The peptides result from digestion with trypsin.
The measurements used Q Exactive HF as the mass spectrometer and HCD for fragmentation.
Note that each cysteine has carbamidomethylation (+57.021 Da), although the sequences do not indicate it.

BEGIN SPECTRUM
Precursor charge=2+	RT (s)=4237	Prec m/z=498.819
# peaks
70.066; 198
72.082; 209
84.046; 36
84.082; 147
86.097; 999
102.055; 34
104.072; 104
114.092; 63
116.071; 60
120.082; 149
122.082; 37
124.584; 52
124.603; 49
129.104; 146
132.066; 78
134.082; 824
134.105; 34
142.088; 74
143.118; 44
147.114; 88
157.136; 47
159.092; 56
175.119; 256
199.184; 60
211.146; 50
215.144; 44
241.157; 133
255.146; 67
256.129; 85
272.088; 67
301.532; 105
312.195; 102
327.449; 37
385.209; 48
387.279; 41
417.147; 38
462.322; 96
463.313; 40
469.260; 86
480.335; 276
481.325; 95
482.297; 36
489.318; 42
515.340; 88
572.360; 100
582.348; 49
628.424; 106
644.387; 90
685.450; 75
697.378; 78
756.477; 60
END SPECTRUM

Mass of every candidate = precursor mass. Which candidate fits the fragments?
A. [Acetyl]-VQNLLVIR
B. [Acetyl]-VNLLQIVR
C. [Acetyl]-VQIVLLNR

[Acetyl]-VNLLQIVR, candidate B.

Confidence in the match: very high, 99%
Marked peaks:
- 72.082: immonium V
- 84.046: immonium Q-NH3
- 86.097: immonium L/I
- 114.092: a1
- 142.088: b1
- 175.119: y1
- 256.129: b2
- 387.279: y3
- 482.297: b4
- 515.340: y4
- 628.424: y5